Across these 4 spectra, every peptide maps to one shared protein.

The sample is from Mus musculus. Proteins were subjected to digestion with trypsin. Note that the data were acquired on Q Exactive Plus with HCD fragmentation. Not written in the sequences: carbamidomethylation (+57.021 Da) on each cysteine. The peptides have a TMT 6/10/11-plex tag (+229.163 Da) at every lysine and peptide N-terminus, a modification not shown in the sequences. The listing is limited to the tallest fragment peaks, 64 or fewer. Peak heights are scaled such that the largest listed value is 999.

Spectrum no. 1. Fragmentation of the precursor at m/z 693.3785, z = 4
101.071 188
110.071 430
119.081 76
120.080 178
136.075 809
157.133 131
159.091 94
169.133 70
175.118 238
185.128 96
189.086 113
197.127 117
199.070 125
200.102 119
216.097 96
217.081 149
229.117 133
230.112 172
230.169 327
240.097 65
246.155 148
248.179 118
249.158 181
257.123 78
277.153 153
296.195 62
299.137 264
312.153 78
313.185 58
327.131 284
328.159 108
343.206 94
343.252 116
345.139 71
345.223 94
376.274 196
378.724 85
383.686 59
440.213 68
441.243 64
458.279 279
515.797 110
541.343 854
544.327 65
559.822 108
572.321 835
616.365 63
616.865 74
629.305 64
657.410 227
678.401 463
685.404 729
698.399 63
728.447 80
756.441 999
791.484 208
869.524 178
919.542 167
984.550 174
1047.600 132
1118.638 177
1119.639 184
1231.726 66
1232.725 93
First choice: LDNLAIDTQYYLAQQIHPVVAR (confidence 99%)
Peak labels: 175.118 -> y1, 246.155 -> y2, 345.223 -> y3, 541.343 -> y5, 678.401 -> y6, 791.484 -> y7, 919.542 -> y8, 1047.600 -> y9, 1118.638 -> y10, 559.822 -> y10(2+), 1231.726 -> y11, 616.365 -> y11(2+), 343.252 -> b1, 458.279 -> b2, 572.321 -> b3, 685.404 -> b4, 756.441 -> b5, 869.524 -> b6, 984.550 -> b7, 544.327 -> a3, 657.410 -> a4, 728.447 -> a5, 157.133 -> int LA-CO, 169.133 -> int PV-CO, 185.128 -> int LA, 189.086 -> int DT-CO, 197.127 -> int PV, 199.070 -> int DT-H2O, 200.102 -> int AQ, 217.081 -> int DT, 229.117 -> int ID, 230.112 -> int TQ, 249.158 -> int YL-CO, 257.123 -> int QQ, 277.153 -> int YL, 296.195 -> int PVV, 299.137 -> int YY-CO, 313.185 -> int LAQ, 327.131 -> int YY, 328.159 -> int AQQ, 345.139 -> int DTQ, 440.213 -> int YYL, 441.243 -> int LAQQ, 101.071 -> imm Q, 110.071 -> imm H, 136.075 -> imm Y, 230.169 -> cleaved tag, 616.865 -> y11(2+) 13C, 1119.639 -> y10 13C, 1232.725 -> y11 13C

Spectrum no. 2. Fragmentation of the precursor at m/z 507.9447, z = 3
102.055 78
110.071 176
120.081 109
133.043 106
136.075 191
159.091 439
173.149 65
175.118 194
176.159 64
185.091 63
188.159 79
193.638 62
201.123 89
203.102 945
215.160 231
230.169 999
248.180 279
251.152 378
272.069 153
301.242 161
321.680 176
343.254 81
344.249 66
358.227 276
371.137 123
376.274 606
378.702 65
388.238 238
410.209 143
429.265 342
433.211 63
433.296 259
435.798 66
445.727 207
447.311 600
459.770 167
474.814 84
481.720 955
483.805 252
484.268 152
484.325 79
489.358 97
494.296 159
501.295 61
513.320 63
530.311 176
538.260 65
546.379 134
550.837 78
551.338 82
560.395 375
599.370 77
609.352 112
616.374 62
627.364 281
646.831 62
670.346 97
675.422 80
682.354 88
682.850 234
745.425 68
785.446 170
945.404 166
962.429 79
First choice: RDWCDLAK (confidence 99%)
Peak labels: 376.274 -> y1, 447.311 -> y2, 560.395 -> y3, 675.422 -> y4, 193.638 -> b1(2+), 501.295 -> b2, 251.152 -> b2(2+), 962.429 -> b5, 481.720 -> b5(2+), 538.260 -> b6(2+), 484.268 -> b2-NH3, 670.346 -> b3-NH3, 945.404 -> b5-NH3, 133.043 -> imm C(cam), 159.091 -> imm W, 230.169 -> cleaved tag

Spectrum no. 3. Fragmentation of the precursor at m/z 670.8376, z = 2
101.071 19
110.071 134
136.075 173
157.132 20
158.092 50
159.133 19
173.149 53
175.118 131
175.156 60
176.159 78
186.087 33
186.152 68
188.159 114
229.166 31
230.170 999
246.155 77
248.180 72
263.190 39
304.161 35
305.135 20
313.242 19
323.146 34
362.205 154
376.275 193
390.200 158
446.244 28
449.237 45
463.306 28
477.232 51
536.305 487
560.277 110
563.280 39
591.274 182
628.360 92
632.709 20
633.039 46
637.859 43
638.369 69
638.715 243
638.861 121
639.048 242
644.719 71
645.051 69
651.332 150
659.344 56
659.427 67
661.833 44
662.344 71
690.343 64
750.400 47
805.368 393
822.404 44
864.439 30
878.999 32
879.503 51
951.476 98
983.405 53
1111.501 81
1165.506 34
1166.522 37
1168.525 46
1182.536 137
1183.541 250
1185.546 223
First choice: CSNVDCK (confidence 99%)
Peak labels: 376.275 -> y1, 536.305 -> y2, 651.332 -> y3, 750.400 -> y4, 864.439 -> y5, 951.476 -> y6, 390.200 -> b1, 477.232 -> b2, 591.274 -> b3, 690.343 -> b4, 805.368 -> b5, 362.205 -> a1, 449.237 -> a2, 563.280 -> a3, 662.344 -> a4, 661.833 -> precursor-H2O(2+), 230.170 -> cleaved tag

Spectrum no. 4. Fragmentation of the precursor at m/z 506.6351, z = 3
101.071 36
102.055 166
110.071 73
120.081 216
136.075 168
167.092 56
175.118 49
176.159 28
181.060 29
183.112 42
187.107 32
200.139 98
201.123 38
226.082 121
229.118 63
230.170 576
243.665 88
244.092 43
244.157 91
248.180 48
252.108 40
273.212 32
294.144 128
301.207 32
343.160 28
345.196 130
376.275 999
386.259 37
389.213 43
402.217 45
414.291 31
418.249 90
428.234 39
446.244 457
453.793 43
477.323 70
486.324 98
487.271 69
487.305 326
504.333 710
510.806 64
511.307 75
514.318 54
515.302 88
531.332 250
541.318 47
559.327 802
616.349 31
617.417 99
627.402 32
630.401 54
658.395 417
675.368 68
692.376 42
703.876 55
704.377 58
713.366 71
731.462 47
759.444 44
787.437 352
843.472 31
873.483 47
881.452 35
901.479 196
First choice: DTIVENIQK (confidence 99%)
Peak labels: 376.275 -> y1, 504.333 -> y2, 617.417 -> y3, 731.462 -> y4, 345.196 -> b1, 446.244 -> b2, 559.327 -> b3, 658.395 -> b4, 787.437 -> b5, 901.479 -> b6, 486.324 -> y2-H2O, 487.305 -> y2-NH3, 244.157 -> y2-NH3(2+), 843.472 -> y5-NH3, 428.234 -> b2-H2O, 541.318 -> b3-H2O, 418.249 -> a2, 531.332 -> a3, 630.401 -> a4, 873.483 -> a6, 759.444 -> precursor(2+), 201.123 -> int VE-CO, 226.082 -> int EN-H2O, 229.118 -> int VE, 244.092 -> int EN, 343.160 -> int VEN, 101.071 -> imm Q, 102.055 -> imm E, 230.170 -> cleaved tag

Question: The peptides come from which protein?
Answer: DNA polymerase alpha catalytic subunit (Pola1, P33609).

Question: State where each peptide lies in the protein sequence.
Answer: RDWCDLAK (1086-1093), DTIVENIQK (1110-1118), LDNLAIDTQYYLAQQIHPVVAR (1205-1226), CSNVDCK (1314-1320).

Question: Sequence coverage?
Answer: 46 of 1465 amino acid residues (3%).